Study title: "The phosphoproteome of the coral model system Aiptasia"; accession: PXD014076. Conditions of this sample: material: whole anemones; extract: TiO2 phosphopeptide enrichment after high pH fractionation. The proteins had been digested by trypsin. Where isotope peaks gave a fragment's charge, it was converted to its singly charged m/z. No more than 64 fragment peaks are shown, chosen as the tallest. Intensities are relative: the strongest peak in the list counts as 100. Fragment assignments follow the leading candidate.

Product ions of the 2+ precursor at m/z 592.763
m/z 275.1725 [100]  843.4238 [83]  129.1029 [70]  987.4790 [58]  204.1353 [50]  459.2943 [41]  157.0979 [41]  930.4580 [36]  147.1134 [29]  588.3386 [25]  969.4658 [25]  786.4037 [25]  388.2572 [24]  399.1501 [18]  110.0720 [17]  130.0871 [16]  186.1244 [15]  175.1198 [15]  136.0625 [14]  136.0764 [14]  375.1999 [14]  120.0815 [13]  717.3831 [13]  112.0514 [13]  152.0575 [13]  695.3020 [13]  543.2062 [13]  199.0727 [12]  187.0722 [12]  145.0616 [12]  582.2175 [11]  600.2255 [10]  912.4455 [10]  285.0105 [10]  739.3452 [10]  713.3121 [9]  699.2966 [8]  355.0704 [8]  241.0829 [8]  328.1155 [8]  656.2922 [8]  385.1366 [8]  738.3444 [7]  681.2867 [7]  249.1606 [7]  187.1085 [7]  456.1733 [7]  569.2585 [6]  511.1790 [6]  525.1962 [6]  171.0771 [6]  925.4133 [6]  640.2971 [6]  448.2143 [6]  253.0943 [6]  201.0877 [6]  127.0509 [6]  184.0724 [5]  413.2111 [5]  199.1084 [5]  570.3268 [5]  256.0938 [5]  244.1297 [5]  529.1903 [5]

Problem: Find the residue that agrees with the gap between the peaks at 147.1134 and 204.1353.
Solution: The difference is 57.0219, which corresponds to glycine (G), residue mass 57.0215.

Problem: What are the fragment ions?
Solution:
147.1134,y1 +K
204.1353,y2 +G
275.1725,y3 +A
388.2572,y4 +I
459.2943,y5 +A
588.3386,y6 +E
717.3831,y7 +E
157.0979,b2 +VG
244.1297,b3 +S
130.0871,y1-NH3
186.1244,y2-H2O
187.1085,y2-NH3
570.3268,y6-H2O
786.4037,y8-H3PO4
843.4238,y9-H3PO4
930.4580,y10-H3PO4
987.4790,y11-H3PO4
699.2966,b8-H3PO4
129.1029,a2
127.0509,GS-H2O internal
145.0616,GS internal
201.0877,EA internal

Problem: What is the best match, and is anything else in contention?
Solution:
1. VGSGS[Phospho]EEAIAGK - high, 98%

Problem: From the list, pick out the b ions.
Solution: b2 and b3.

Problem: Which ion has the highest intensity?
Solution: m/z: 275.1725 | Ion: y3 | Description: the last 3 residues (AGK), charge 1+

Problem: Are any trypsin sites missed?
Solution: No missed cleavages.